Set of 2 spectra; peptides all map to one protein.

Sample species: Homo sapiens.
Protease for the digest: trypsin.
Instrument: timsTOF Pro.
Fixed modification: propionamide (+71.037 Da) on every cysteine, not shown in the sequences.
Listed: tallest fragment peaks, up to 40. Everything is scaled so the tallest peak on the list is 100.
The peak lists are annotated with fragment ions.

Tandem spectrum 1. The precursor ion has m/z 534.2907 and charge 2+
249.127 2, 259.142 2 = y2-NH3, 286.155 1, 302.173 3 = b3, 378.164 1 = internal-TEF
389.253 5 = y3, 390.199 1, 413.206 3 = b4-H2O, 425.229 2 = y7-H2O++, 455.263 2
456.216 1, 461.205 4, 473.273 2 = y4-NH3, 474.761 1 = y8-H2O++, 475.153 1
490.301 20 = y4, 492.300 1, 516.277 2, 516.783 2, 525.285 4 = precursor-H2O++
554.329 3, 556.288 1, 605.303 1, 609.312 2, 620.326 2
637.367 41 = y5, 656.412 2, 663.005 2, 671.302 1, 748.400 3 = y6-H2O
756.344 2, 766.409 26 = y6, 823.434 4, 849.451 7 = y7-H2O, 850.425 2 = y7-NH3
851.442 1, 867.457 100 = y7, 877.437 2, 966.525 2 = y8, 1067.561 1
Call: TVTEFTITR, probability 99%

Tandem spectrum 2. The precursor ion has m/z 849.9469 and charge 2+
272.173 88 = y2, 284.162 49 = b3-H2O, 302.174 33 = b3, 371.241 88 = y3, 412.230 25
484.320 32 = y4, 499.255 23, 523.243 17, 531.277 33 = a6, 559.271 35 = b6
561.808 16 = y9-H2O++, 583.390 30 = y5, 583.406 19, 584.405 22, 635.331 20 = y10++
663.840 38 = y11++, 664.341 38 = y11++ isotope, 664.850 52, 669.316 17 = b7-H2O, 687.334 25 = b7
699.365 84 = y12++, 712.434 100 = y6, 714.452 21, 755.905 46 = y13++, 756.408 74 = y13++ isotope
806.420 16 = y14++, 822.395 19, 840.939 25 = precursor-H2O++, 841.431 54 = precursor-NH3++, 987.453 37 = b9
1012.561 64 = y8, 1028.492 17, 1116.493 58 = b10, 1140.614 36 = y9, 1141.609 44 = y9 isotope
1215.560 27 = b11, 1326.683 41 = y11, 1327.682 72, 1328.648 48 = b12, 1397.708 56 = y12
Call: STLAGEQYHEVLVPR, probability 99%

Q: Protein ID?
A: Tenascin-R (TNR, Q92752).

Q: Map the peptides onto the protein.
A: STLAGEQYHEVLVPR (629-643), TVTEFTITR (914-922).

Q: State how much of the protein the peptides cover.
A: The peptides cover 24 of the 1358 residues, i.e. 2%.